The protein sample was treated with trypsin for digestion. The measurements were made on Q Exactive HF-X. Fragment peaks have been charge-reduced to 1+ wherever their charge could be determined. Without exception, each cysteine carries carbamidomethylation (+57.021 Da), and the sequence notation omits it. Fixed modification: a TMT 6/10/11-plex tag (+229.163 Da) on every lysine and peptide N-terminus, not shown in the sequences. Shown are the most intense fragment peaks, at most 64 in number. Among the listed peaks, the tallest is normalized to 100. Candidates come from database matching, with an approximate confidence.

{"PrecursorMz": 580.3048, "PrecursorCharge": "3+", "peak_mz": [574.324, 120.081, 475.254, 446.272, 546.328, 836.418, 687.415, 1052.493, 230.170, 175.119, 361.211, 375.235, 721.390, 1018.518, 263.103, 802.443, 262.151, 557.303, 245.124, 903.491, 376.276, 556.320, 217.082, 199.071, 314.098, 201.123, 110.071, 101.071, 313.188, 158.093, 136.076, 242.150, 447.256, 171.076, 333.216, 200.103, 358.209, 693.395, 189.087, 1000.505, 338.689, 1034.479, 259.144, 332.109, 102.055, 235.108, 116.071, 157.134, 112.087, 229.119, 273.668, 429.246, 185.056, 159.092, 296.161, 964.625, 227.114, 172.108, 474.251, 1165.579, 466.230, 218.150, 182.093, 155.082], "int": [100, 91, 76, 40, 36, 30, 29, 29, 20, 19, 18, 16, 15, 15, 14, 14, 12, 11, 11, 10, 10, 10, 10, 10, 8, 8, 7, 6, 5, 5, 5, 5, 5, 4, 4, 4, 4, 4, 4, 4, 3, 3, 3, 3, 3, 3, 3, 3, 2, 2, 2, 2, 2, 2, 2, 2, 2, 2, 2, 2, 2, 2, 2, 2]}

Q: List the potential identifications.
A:
- MNVFDTDLQALSR, 99%

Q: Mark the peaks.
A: 574.324: b3, 120.081: imm(F), 475.254: b2, 446.272: y4, 546.328: a3, 836.418: b5, 687.415: y6, 1052.493: b7, 230.170: tag ion, 175.119: y1, 361.211: b1, 375.235: y3, 721.390: b4, 1018.518: y9, 263.103: int. FD, 802.443: y7, 262.151: y2, 245.124: y2-NH3, 903.491: y8, 217.082: int. DT, 199.071: int. DT-H2O, 314.098: int. DTD-H2O, 201.123: int. LS, 101.071: imm(Q), 313.188: int. LQA, 158.093: y1-NH3, 242.150: int. LQ, 447.256: a2, 333.216: a1, 200.103: int. QA, 358.209: y3-NH3, 693.395: a4, 189.087: int. DT-CO, 1000.505: y9-H2O, 1034.479: b7-H2O, 332.109: int. DTD, 235.108: int. FD-CO, 112.087: imm(R-NH3), 229.119: int. DL, 429.246: y4-NH3, 172.108: int. QA-CO, 1165.579: b8